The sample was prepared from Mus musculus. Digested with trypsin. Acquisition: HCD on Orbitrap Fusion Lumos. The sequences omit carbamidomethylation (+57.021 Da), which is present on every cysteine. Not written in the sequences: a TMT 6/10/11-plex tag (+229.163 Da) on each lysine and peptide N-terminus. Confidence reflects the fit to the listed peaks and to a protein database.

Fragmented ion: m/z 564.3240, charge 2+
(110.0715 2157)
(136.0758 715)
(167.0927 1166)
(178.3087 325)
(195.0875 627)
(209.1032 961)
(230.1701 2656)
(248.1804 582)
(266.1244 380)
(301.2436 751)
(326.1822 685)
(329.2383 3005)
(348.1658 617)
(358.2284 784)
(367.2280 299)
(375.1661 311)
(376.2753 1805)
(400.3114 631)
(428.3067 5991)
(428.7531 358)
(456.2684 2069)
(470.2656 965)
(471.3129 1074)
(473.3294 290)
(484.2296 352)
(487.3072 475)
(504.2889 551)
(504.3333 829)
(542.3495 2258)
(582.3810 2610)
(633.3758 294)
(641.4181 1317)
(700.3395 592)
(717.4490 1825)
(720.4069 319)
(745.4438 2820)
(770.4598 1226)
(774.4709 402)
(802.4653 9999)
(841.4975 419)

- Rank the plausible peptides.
  * VVPGYGHAV | almost certain

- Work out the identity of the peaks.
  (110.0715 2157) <immonium H>
(136.0758 715) <immonium Y>
(167.0927 1166) <internal-GH-CO>
(178.3087 325) <?>
(195.0875 627) <internal-GH>
(209.1032 961) <internal-HA>
(230.1701 2656) <whole tag>
(248.1804 582) <?>
(266.1244 380) <internal-GHA>
(301.2436 751) <a1>
(326.1822 685) <y3>
(329.2383 3005) <b1>
(348.1658 617) <?>
(358.2284 784) <?>
(367.2280 299) <?>
(375.1661 311) <internal-PGYG>
(376.2753 1805) <?>
(400.3114 631) <a2>
(428.3067 5991) <b2>
(428.7531 358) <?>
(456.2684 2069) <?>
(470.2656 965) <b7 2+>
(471.3129 1074) <?>
(473.3294 290) <?>
(484.2296 352) <?>
(487.3072 475) <?>
(504.2889 551) <?>
(504.3333 829) <?>
(542.3495 2258) <?>
(582.3810 2610) <b4>
(633.3758 294) <?>
(641.4181 1317) <?>
(700.3395 592) <y7>
(717.4490 1825) <a5>
(720.4069 319) <?>
(745.4438 2820) <b5>
(770.4598 1226) <?>
(774.4709 402) <a6>
(802.4653 9999) <b6>
(841.4975 419) <?>

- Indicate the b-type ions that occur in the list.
  b1, b2, b4, b5, b6 and b7.

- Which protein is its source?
  Citrate synthase, mitochondrial (Cs, Q9CZU6), residues 341 to 349 (shared; other genes: 1).

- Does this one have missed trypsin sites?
  The peptide contains none.